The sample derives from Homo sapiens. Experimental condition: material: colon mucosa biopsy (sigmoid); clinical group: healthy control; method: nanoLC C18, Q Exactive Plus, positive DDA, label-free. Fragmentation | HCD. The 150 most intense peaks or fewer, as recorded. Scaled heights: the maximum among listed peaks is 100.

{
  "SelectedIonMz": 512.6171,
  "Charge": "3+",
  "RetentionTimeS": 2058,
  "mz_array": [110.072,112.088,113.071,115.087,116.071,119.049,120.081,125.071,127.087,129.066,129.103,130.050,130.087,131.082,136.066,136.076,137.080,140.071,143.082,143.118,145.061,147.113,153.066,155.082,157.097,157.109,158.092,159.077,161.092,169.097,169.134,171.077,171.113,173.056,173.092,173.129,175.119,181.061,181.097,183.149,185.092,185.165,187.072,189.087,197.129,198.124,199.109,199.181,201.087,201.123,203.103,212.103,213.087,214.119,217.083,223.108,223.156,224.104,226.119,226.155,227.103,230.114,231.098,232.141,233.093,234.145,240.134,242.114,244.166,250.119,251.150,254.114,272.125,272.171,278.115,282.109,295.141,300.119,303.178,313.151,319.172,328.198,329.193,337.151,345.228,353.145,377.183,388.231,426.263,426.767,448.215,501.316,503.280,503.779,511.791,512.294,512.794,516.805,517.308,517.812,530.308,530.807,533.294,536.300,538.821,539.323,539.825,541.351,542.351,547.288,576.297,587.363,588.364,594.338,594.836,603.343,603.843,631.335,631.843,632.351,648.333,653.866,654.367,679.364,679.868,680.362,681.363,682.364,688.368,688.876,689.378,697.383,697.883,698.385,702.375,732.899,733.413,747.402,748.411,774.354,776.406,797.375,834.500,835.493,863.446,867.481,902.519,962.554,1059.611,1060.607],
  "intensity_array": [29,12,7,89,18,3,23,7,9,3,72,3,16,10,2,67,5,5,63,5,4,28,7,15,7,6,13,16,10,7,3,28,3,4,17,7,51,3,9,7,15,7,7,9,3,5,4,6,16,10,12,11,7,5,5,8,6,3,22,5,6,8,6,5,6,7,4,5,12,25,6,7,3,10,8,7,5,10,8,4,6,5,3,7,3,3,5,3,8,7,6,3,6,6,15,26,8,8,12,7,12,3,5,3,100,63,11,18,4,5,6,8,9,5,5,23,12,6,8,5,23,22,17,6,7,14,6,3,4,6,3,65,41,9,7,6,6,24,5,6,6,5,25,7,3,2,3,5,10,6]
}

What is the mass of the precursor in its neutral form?
Subtract 1.00728 from the m/z and multiply the result by 3: 1534.829 Da.

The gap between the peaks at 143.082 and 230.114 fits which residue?
Here the gap is 87.032, a match for serine (S) with its residue mass of 87.032.

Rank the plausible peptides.
AASTEPQGPRPVLGR
Match confidence: very strong, 99%
Other candidates: none

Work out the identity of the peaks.
112.088 is Imm-R-NH3 | 115.087 is a2+ | 125.071 is b2-H2O+ | 143.082 is b2+ | 157.109 is y1-H2O+ | 158.092 is y1-NH3+ | 175.119 is y1+ | 212.103 is b3-H2O+ | 230.114 is b3+ | 232.141 is y2+ | 313.151 is b4-H2O+ | 328.198 is y3-NH3+ | 345.228 is y3+ | 426.263 is y8++ | 426.767 is y8++ 13C | 530.308 is y10-NH3++ | 530.807 is y10-NH3++ 13C | 538.821 is y10++ | 539.323 is y10++ 13C | 539.825 is y10++ 13C2 | 541.351 is y5+ | 542.351 is y5+ 13C | 594.338 is y11-H2O++ | 594.836 is y11-H2O++ 13C | 603.343 is y11++ | 603.843 is y11++ 13C | 653.866 is y12++ | 654.367 is y12++ 13C | 688.876 is y13-NH3++ | 689.378 is y13-NH3++ 13C | 697.383 is y13++ | 697.883 is y13++ 13C | 698.385 is y13++ 13C2 | 732.899 is y14++ | 834.500 is y8-NH3+ | 962.554 is y9-NH3+ | 1059.611 is y10-NH3+ | 1060.607 is y10-NH3+ 13C